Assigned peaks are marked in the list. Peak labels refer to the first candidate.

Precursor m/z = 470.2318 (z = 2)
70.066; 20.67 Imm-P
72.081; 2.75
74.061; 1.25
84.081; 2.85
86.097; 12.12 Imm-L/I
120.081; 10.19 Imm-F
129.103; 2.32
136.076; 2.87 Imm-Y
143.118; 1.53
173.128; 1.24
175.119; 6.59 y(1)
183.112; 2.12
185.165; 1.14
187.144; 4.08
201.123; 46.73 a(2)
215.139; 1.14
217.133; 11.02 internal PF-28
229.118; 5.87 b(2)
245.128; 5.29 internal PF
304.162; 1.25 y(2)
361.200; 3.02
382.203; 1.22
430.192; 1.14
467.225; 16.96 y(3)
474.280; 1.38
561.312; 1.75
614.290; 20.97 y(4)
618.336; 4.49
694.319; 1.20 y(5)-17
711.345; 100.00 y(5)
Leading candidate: DLPFYER
Confidence in the match: almost certain
Molecular formula: C44H62N10O13 | Theoretical neutral mass: 938.4498 Da | Precursor mass error: -0.8 ppm | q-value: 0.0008 | Order taken from the database: D1-L2

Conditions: The sample was prepared from Arabidopsis thaliana. Sample conditions: strain: Col-0; material: root; treatment: biotin 150 µM, 1 h; extract: streptavidin pull-down of biotinylated proteins. Protease used: trypsin. The data come from Q Exactive HF. Peaks come from MaxQuant's processed lists, in which most multiply charged fragments are given as 1+.